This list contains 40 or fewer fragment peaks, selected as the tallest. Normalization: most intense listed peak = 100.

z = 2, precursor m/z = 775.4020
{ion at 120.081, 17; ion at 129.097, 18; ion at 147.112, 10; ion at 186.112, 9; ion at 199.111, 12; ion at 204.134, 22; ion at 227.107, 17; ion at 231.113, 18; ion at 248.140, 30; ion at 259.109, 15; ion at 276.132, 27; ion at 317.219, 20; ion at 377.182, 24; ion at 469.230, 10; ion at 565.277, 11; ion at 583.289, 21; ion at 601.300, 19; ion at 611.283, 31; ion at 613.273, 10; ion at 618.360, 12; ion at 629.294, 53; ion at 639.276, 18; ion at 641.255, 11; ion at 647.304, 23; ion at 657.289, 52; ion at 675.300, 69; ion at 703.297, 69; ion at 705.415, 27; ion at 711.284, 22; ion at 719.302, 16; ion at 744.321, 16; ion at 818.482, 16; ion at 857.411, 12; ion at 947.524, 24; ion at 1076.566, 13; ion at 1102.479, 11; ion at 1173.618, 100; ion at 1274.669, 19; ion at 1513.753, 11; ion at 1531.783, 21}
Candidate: QFTPEEISGMILGK
Match confidence: 0.99
Mods: none | Chemical formula: C69H112N16O22S | Error: +2.4 ppm | Backbone bonds with an ion: 9 of 13 | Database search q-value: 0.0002 | Observed mass: 1548.789 Da | Residues whose order the peaks leave open: Q1-F2, I7-S8, G9-I11
Assignments: 147.112 (y1), 204.134 (y2), 317.219 (y3), 618.360 (y6), 818.482 (y8), 947.524 (y9), 1076.566 (y10), 1173.618 (y11), 1274.669 (y12), 276.132 (b2), 377.182 (b3), 259.109 (b2-NH3), 1102.479 (b10-H2O), 248.140 (a2), 469.230 (int PEEI), 120.081 (imm(F))

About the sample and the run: The digest was prepared with trypsin.